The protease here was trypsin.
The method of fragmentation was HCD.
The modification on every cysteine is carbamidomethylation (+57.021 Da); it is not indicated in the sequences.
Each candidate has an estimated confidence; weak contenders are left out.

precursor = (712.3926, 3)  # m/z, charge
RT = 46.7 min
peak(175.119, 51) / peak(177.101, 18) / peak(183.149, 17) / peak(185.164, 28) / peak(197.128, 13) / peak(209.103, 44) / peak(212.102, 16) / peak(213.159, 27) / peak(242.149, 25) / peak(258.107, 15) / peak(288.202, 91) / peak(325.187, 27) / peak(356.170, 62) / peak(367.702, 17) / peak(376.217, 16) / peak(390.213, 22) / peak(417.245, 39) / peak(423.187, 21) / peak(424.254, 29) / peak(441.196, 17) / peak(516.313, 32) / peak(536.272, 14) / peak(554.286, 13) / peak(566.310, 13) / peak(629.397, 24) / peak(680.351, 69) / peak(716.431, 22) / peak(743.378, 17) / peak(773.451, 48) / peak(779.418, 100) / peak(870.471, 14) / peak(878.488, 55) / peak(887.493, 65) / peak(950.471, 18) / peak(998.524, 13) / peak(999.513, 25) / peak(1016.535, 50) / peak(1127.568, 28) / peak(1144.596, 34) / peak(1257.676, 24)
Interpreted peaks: b7 = 779.418, y2 = 288.202, b6 = 680.351, y8 = 887.493, b3 = 356.170, b8 = 878.488, y1 = 175.119, y9 = 1016.535, y7 = 773.451, b2 = 209.103, y3 = 417.245, y10 = 1144.596, y4 = 516.313, internal PINV = 424.254, internal VI-CO = 185.164, y10-NH3 = 1127.568, internal PIN = 325.187, internal VI = 213.159, internal IQ = 242.149, y9-NH3 = 999.513, y5 = 629.397, y11 = 1257.676, y6 = 716.431, b7^2+ = 390.213, internal QE = 258.107, y8-NH3 = 870.471, b5 = 566.310, y9-H2O = 998.524
Peptide candidates:
  AHFPINVVIQENGSLVEIR (0.99)
Monoisotopic mass: 2134.1535 Da
Precursor mass error: +1.2 ppm
Explained intensity: 84%
Residues whose order the peaks leave open: A1-H2, P4-I5